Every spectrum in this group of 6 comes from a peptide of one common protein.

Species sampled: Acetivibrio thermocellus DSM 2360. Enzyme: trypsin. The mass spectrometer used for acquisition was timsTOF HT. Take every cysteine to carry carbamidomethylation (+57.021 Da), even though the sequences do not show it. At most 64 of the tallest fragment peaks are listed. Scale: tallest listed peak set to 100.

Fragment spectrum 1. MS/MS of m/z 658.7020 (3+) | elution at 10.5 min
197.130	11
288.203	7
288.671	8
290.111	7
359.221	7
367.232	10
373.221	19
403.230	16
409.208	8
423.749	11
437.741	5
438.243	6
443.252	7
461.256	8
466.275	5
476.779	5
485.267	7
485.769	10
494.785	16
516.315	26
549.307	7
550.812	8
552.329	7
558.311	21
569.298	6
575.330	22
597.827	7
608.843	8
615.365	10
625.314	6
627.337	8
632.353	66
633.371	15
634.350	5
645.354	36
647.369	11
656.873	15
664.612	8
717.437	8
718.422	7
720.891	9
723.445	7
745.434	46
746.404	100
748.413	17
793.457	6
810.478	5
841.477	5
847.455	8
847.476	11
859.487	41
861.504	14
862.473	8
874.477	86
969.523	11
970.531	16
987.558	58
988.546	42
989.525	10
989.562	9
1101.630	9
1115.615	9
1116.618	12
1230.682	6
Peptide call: RYAALGLEIQLTELDIR
Match confidence: 0.99
Peaks accounted for: y6 at 746.404 | b8 at 874.477 | b6 at 632.353 | b9 at 987.558 | b7 at 745.434 | y7 at 859.487 | y5 at 645.354 | y4 at 516.315 | b5 at 575.330 | b10++ at 558.311 | b7++ at 373.221 | y13-NH3++ at 748.413 | b9-NH3 at 970.531 | y3 at 403.230 | b12-NH3++ at 656.873 | b10 M+1 at 1116.618 | y8-H2O at 969.523 | b9-NH3++ at 485.769 | b13-H2O++ at 720.891 | b10 at 1115.615 | y9++ at 550.812 | y5-H2O at 627.337 | a7 at 717.437 | y2 at 288.203 | y8-H2O++ at 485.267 | b10-H2O++ at 549.307 | b8++ at 437.741 | y7-H2O at 841.477

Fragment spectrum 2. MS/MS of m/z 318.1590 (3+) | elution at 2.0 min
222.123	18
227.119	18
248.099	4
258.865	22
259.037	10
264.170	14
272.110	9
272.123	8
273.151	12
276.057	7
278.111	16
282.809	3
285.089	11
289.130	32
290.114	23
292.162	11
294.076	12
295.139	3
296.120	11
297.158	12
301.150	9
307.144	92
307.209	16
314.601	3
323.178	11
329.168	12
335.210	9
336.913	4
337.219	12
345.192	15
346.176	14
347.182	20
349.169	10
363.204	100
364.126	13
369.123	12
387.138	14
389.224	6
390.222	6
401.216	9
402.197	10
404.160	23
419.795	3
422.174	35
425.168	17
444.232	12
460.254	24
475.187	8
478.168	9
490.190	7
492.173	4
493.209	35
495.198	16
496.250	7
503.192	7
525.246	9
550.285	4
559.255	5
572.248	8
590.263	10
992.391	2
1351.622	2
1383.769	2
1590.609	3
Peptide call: KYAPADCK
Match confidence: 0.99
Peaks accounted for: b3 at 363.204 | y2 at 307.144 | y3 at 422.174 | y4 at 493.209 | b4 at 460.254 | y2-NH3 at 290.114 | y3-H2O at 404.160 | b3-H2O at 345.192 | a2 at 264.170 | b3-NH3 at 346.176 | y5 at 590.263 | a3 at 335.210 | y5-H2O at 572.248

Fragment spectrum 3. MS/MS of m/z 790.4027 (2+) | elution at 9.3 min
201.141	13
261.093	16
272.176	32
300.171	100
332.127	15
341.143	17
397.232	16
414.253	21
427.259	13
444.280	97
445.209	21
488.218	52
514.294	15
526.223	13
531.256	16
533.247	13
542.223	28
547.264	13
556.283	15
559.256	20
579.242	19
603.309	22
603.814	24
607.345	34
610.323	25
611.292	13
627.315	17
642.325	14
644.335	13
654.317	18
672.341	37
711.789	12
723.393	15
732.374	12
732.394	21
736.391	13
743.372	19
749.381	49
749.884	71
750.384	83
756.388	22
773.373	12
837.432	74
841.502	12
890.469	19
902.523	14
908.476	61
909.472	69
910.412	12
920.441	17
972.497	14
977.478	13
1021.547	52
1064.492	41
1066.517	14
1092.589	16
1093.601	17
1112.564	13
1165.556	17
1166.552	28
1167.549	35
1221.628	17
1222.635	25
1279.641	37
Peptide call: NLMEALATEYPTVK
Match confidence: 0.99
Peaks accounted for: y4 at 444.280 | y7 at 837.432 | y8 M+1 at 909.472 | y8 at 908.476 | y9 at 1021.547 | b4 at 488.218 | b6 at 672.341 | y5 at 607.345 | b5-NH3 at 542.223 | y11 M+1 at 1222.635 | internal LMEA at 445.209 | b5 at 559.256 | b7 at 743.372 | y8-H2O at 890.469 | b6-H2O at 654.317 | y11 at 1221.628 | y10 M+1 at 1093.601 | y10 at 1092.589 | a5 at 531.256 | internal MEA at 332.127 | y6 at 736.391 | y4-NH3 at 427.259

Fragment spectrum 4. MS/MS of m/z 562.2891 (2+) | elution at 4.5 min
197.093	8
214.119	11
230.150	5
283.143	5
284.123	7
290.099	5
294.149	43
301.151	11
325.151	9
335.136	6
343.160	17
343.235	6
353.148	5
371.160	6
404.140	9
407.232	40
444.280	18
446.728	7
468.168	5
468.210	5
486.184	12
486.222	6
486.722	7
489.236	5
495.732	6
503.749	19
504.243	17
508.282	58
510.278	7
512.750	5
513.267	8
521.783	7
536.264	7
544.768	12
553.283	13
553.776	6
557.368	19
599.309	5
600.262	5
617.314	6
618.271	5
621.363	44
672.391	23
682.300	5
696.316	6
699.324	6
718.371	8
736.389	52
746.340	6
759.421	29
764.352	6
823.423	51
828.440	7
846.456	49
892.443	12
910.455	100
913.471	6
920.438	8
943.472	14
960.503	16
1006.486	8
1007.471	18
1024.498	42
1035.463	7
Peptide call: VNSSDLTLM[+15.9949]K
Match confidence: 0.99
Peaks accounted for: y8 at 910.455 | y4 at 508.282 | y6 at 736.389 | y7 at 823.423 | y8-CH4SO at 846.456 | y5 at 621.363 | y2 at 294.149 | y9 at 1024.498 | y3 at 407.232 | y7-CH4SO at 759.421 | y6-CH4SO at 672.391 | y9-H2O++ at 503.749 | y5-CH4SO at 557.368 | y4-CH4SO at 444.280 | y9-NH3 at 1007.471 | y9-NH3++ at 504.243 | y9-CH4SO at 960.503 | parent-H2O++ at 553.283 | y8-H2O at 892.443 | b5-NH3 at 486.184 | b2 at 214.119 | b3 at 301.151 | internal NSSD at 404.140 | y9-H2O at 1006.486 | b2-NH3 at 197.093 | y8-H2O++ at 446.728 | b3-NH3 at 284.123 | parent-NH3++ at 553.776 | y3-CH4SO at 343.235 | b7-H2O at 699.324 | b4-NH3 at 371.160 | y9++ at 512.750 | y2-CH4SO at 230.150 | b3-H2O at 283.143 | internal SSD at 290.099

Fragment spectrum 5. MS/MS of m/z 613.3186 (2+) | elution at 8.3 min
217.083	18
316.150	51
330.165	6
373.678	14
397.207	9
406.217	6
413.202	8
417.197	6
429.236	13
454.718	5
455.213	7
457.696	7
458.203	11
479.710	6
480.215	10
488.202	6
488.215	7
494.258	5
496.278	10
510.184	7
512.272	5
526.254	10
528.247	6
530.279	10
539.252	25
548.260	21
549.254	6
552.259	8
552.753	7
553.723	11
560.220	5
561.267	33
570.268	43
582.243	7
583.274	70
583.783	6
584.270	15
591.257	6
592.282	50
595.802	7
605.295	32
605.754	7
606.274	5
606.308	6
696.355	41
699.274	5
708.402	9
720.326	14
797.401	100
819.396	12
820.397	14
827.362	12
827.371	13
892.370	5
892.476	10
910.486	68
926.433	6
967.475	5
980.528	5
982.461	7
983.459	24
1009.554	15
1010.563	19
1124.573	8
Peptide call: TDVLTLGESYK
Match confidence: 0.99
Peaks accounted for: y7 at 797.401 | y5 at 583.274 | y8 at 910.486 | b3 at 316.150 | y6 at 696.355 | b2 at 217.083 | y9 at 1009.554 | b4 at 429.236 | y4 at 526.254 | y9-H2O++ at 496.278 | y8-H2O at 892.476 | b5 at 530.279 | y3 at 397.207 | y10 at 1124.573 | b5-H2O at 512.272

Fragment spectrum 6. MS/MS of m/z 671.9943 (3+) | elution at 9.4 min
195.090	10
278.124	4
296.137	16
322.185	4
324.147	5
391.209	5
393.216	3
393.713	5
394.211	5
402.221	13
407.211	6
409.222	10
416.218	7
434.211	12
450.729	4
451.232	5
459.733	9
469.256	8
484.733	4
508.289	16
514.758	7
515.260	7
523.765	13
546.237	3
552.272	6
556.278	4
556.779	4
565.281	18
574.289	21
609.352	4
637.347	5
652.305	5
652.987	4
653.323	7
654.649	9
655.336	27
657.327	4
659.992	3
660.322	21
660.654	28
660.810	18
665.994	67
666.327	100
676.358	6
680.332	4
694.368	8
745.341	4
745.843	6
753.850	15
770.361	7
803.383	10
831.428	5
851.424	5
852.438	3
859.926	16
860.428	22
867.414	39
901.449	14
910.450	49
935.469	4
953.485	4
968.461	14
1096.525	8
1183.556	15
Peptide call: GHTLVWHSQTPDWFFR
Match confidence: 0.99
Peaks accounted for: parent-NH3+++ at 666.327 | parent-H2O+++ at 665.994 | y14++ at 910.450 | y6 at 867.414 | y4 at 655.336 | y13++ M+1 at 860.428 | b10++ at 574.289 | y10++ at 660.810 | b10-H2O++ at 565.281 | b3 at 296.137 | y13++ at 859.926 | b5 at 508.289 | y9 at 1183.556 | y11++ at 753.850 | y14-H2O++ at 901.449 | y7 at 968.461 | b9++ at 523.765 | y6++ at 434.211 | b2 at 195.090 | b4 at 409.222 | y12++ at 803.383 | b8++ at 459.733 | y8 at 1096.525 | y3 at 469.256 | b6 at 694.368 | y15+++ M+1 at 653.323 | b9-H2O++ M+1 at 515.260 | b9-H2O++ at 514.758 | y5 at 770.361 | b7++ at 416.218 | b6-H2O at 676.358 | y11-NH3++ M+1 at 745.843 | b7-H2O++ at 407.211 | b4-H2O at 391.209 | y10-NH3++ at 652.305 | internal WH at 324.147 | b7 at 831.428 | y15+++ at 652.987 | b12++ at 680.332 | b3-H2O at 278.124 | b8-H2O++ at 450.729 | y7++ at 484.733 | y2 at 322.185 | y11-NH3++ at 745.341 | internal PDWF at 546.237

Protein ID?
Beta-xylanase (Cthe_1838, A3DGI0).

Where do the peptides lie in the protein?
TDVLTLGESYK (86-96), GHTLVWHSQTPDWFFR (288-303), NLMEALATEYPTVK (330-343), KYAPADCK (395-402), RYAALGLEIQLTELDIR (457-473), VNSSDLTLMK (567-576).

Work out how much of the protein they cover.
Residue count: 76 covered of 619 total (12%).